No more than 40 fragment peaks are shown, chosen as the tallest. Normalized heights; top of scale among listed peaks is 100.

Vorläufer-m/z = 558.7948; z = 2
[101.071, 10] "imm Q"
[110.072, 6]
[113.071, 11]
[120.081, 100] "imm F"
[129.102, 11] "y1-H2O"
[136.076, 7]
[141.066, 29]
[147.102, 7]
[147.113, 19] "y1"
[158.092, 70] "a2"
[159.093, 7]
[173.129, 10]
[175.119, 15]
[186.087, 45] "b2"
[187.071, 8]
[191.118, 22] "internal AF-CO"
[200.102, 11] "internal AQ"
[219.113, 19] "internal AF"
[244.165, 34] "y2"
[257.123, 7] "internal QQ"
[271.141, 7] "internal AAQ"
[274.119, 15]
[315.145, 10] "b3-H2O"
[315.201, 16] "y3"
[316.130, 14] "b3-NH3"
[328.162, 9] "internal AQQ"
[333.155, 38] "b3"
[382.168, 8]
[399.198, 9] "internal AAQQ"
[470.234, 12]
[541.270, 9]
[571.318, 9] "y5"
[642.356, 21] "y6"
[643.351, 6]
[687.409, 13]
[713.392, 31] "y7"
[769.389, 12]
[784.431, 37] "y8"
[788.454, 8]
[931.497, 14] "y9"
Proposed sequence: NAFAAAQQAPK
Confidence: 99%
Other possibilities: none
Formula: C49H77N15O15
Share of listed intensity explained: 76%
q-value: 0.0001
Neutral mass: 1115.575 Da
Order not shown by the fragments: N1-A2

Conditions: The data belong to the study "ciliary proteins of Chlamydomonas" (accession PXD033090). Derived from Chlamydomonas reinhardtii. Experimental condition: strain: 21gr (CC-1690, mt+); genotype: wild type; material: cilia. Digestion enzyme: trypsin. The measurements used Q Exactive HF as the mass spectrometer and HCD for fragmentation.